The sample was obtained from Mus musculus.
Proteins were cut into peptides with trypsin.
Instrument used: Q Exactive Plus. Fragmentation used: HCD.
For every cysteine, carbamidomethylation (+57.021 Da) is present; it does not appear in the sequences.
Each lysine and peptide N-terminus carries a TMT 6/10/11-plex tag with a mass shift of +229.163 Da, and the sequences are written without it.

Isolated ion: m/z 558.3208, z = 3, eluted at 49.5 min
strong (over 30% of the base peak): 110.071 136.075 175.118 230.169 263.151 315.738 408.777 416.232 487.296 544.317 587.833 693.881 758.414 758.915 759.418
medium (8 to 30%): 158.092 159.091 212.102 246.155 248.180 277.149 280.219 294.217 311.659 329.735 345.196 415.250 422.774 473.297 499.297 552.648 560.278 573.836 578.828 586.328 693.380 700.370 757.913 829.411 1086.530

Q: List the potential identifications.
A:
1. KAWENSPNLR, confident

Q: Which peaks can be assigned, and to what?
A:
* 158.092 = y1-NH3
* 159.091 = immonium W
* 175.118 = y1
* 230.169 = whole tag
* 294.217 = b1++
* 329.735 = b2++
* 422.774 = b3++
* 487.296 = b4++
* 499.297 = y4
* 544.317 = b5++
* 552.648 = precursor-NH3+++
* 578.828 = b6-H2O++
* 586.328 = y5
* 587.833 = b6++
* 693.380 = b8++
* 693.881 = b8++ isotope
* 700.370 = y6
* 829.411 = y7
* 1086.530 = y9

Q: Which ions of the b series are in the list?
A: b1, b2, b3, b4, b5, b6 and b8.

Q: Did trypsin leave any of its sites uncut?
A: Total missed: 1 (after K1).

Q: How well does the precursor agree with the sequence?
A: The theoretical value, m/z 558.3227, yields a relative error of -3.4 ppm.

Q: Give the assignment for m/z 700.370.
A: Ion: y6. m/z: 700.370. Corresponds to the last 6 residues (NSPNLR), charge 1+.